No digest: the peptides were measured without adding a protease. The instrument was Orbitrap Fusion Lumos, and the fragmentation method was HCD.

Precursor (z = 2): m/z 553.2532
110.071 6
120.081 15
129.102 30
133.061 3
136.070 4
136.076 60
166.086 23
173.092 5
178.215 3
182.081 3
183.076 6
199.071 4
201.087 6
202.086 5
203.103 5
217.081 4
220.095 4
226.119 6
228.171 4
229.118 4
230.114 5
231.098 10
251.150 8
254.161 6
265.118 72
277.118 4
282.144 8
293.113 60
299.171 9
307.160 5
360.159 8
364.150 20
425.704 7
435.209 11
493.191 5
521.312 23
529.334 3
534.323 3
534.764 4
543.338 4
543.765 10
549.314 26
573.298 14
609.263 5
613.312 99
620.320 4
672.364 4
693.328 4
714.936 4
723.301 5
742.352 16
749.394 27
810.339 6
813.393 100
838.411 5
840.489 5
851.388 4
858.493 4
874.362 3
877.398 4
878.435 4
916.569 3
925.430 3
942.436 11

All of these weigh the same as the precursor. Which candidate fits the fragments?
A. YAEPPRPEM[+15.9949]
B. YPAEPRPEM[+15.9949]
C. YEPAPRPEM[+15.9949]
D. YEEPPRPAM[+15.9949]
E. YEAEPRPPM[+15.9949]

E, namely YEAEPRPPM[+15.9949].

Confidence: confident
Identified fragments:
813.393  y7
613.312  y5
265.118  a2
136.076  immonium Y
293.113  b2
749.394  y7-CH4SO
549.314  y5-CH4SO
364.150  b3
742.352  y6
942.436  y8
360.159  y3
201.087  internal-EA
183.076  internal-EA-H2O
254.161  internal-PR
307.160  y5²⁺
493.191  b4
173.092  internal-EA-CO
878.435  y8-CH4SO